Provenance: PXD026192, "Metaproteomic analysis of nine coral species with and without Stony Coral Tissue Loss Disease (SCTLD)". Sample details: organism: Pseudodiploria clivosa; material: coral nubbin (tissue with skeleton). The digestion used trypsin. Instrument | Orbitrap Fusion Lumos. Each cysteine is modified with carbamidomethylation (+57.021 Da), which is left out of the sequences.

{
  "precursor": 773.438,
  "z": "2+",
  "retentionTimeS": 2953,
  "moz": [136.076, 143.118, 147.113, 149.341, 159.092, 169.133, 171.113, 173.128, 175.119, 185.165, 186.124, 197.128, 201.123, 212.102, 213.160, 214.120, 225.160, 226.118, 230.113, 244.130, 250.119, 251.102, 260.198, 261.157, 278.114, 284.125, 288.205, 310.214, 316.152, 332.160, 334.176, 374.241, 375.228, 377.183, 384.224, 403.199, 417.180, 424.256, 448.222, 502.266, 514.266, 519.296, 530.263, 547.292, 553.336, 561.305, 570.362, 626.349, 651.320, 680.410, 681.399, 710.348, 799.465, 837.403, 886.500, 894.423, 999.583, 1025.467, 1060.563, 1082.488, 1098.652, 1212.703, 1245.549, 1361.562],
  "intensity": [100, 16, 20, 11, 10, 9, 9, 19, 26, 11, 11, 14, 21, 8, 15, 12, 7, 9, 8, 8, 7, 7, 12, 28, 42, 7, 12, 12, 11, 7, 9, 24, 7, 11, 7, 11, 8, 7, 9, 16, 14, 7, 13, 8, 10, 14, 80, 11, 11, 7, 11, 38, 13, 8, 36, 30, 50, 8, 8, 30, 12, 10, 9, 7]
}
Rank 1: GIYNVLSTQPVLNK (possible); alternatively GLYNVLSTQPVLNK (possible)
Measured neutral mass: 1544.861 Da
Ion assignments for the first candidate:
mz,ion
147.113,y1
261.157,y2
374.241,y3
570.362,y5
799.465,y7
886.500,y8
999.583,y9
1098.652,y10
1212.703,y11
171.113,b2
334.176,b3
448.222,b4
547.292,b5
244.130,y2-NH3
553.336,y5-NH3
681.399,y6-NH3
530.263,b5-NH3
143.118,a2
519.296,a5
169.133,PV-CO internal
173.128,LS-CO internal
185.165,VL-CO internal
186.124,NV-CO internal
197.128,PV internal
201.123,LS internal
212.102,TQ-H2O internal
213.160,VL internal
214.120,NV internal
226.118,QP internal
230.113,TQ internal
250.119,YN-CO internal
278.114,YN internal
310.214,PVL internal
377.183,YNV internal
424.256,PVLN internal
136.076,imm Y